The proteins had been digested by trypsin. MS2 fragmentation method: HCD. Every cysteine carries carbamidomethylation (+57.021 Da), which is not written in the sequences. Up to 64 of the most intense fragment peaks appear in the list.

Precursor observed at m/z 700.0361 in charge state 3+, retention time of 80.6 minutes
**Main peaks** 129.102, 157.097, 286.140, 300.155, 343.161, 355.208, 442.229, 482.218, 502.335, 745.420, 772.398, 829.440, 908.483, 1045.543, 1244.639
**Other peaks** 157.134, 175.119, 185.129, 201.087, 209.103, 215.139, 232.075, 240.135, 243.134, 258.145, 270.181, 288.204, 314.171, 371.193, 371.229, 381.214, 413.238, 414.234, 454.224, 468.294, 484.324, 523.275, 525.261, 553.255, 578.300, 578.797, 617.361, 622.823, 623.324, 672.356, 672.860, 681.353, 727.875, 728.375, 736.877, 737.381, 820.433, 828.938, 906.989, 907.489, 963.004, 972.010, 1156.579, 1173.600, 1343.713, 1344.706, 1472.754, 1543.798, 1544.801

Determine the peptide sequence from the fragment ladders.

Precursor m/z = 700.0361, charge = 3+, neutral mass = 2097.086 Da.

Here is the y series, read from the C-terminus and starting from water plus a proton (19.018):
y1 175.119: +156.101 = R
y2 288.204: +113.085 = L/I
y4 502.335: +214.131 = a gap that may be L/I + T (this step gives no order)
y5 617.361: +115.026 = D
y6 745.420: +128.059 = Q
y7 908.483: +163.063 = Y
y8 1045.543: +137.060 = H
y9 1173.600: +128.057 = Q
y10 1244.639: +71.039 = A
y11 1343.713: +99.074 = V
y12 1472.754: +129.041 = E
y13 1543.798: +71.044 = A
From the last y ion up to MH+: 554.30 = an unread stretch

b series, read from the N-terminus, starting from a proton (1.007):
b? 157.097: +156.090 = a gap that may be R, or G + V (this step gives no order)
b? 286.140: +129.043 = E
b? 343.161: +57.021 = G
b? 442.229: +99.068 = V

From b 442.229, y 1543.798 and the neutral mass: 113.07 = L/I

Result: <156.090>EGVLAEVAQHYQD<214.131>LR, incomplete where a mass is shown. L is written for L/I.

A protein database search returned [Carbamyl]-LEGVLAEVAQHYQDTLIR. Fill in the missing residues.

156.090 Da is [Carbamyl]-L, whose residues add up to 156.090.
214.131 Da is TL, whose residues add up to 214.132.
Whole peptide: calculated 2097.085 Da, measured 2097.086.

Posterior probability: 99%
Annotation: 175.119 [y1] | 288.204 [y2] | 502.335 [y4] | 617.361 [y5] | 745.420 [y6] | 908.483 [y7] | 1045.543 [y8] | 523.275 [y8++] | 1173.600 [y9] | 1244.639 [y10] | 622.823 [y10++] | 1343.713 [y11] | 672.356 [y11++] | 1472.754 [y12] | 736.877 [y12++] | 1543.798 [y13] | 772.398 [y13++] | 828.938 [y14++] | 906.989 [y16++] | 157.097 [b1] | 286.140 [b2] | 343.161 [b3] | 442.229 [b4] | 484.324 [y4-H2O] | 1156.579 [y9-NH3] | 578.300 [y9-H2O++] | 727.875 [y12-H2O++] | 820.433 [y14-NH3++] | 737.381 [b7-H2O] | 907.489 [b9-H2O] | 129.102 [a1] | 258.145 [a2] | 414.234 [a4] | 157.134 [int LA-CO] | 185.129 [int LA] | 201.087 [int AE] | 215.139 [int TL] | 270.181 [int GVL] | 300.155 [int AEV] | 314.171 [int LAE] | 371.193 [int AEVA] | 413.238 [int VLAE] | 578.797 [y9-H2O++ M+1] | 623.324 [y10++ M+1] | 672.860 [y11++ M+1] | 728.375 [y12-H2O++ M+1] | 829.440 [y14++ M+1] | 1344.706 [y11 M+1] | 1544.801 [y13 M+1]